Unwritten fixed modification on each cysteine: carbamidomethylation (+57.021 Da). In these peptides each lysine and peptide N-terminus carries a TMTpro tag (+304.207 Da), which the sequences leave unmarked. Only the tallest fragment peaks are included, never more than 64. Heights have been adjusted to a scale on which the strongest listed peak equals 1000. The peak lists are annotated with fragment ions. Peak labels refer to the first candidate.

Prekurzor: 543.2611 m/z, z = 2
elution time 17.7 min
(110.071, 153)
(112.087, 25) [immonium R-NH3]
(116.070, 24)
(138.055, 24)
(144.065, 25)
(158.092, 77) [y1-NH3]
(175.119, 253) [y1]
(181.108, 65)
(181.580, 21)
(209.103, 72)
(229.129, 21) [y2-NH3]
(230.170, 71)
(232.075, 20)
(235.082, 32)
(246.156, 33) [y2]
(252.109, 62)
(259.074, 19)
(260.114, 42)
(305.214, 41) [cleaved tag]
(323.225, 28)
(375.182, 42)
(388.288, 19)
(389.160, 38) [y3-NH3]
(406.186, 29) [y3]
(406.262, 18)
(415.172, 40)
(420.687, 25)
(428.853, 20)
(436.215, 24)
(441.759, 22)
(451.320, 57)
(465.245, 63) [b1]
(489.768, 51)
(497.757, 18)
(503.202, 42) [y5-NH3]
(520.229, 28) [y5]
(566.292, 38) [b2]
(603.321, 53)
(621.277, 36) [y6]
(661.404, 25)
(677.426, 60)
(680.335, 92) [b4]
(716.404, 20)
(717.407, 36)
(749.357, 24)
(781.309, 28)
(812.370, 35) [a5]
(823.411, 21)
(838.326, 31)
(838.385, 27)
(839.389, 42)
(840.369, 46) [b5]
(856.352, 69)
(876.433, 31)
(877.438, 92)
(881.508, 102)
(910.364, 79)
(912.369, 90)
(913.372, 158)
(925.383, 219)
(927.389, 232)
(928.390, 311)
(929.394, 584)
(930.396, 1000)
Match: CTGGCAR
Probability: 99%
PTMs: only the fixed ones
Monoisotopic mass: 1084.5078 Da
Error: -0.2 ppm
Share of listed intensity explained: 17%
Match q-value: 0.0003
From protein: Transmembrane 4 L6 family member 4 (Tm4sf4, Q91XD3)
Position in protein: 2-8
Observed mass: 1084.508 Da
Order not shown by the fragments: none

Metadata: The specimen is from Mus musculus. The sample: material: chondrocytes; extract: total protein (unenriched); fraction: 05. The digestion used trypsin. Instrument of acquisition: Orbitrap Fusion Lumos.